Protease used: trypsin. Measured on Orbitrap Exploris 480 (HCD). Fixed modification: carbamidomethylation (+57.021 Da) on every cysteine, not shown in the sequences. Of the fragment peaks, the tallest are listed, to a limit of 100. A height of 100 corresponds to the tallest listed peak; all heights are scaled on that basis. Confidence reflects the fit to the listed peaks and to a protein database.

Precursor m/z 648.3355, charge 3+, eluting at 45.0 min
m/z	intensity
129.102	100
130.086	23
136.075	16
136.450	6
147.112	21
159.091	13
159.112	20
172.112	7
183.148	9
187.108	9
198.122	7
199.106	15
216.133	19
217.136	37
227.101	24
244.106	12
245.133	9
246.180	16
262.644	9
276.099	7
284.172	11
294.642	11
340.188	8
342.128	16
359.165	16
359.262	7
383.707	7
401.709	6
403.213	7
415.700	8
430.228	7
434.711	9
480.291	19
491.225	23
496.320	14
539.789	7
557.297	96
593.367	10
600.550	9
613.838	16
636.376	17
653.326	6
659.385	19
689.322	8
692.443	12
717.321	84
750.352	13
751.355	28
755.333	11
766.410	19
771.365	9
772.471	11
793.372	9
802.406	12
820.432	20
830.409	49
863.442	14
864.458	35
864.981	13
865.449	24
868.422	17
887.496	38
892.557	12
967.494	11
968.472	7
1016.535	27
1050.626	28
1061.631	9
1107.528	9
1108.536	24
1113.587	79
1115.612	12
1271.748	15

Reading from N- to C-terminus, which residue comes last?
Lysine, written K.

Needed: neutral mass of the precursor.
Multiplying (m/z − 1.00728) by 3 gives a neutral mass of 1941.985 Da.

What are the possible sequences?
  SKGM(+15.99)APELPEDLYHLVK | 0.99

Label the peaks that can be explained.
y1-H2O: 129.10
y1-NH3: 130.09
imm. Y: 136.08
y1: 147.11
b2-H2O: 198.12
b2-NH3: 199.11
b2: 216.13
PE internal: 227.10
y2: 246.18
GM(+15.99)A internal: 276.10
b6^2+: 294.64
PED internal: 342.13
b7^2+: 359.17
y3: 359.26
b8^2+: 415.70
b5: 491.23
y4: 496.32
y9^2+: 557.30
y10^2+: 613.84
b7-CH4SO: 653.33
y5: 659.39
a7: 689.32
b7: 717.32
PEDLYH internal: 755.33
b8-CH4SO: 766.41
y6: 772.47
a8: 802.41
b8: 830.41
y7: 887.50
y8: 1016.54
b11-CH4SO: 1107.53
y9: 1113.59

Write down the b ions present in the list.
b2, b5, b6, b7 and b8.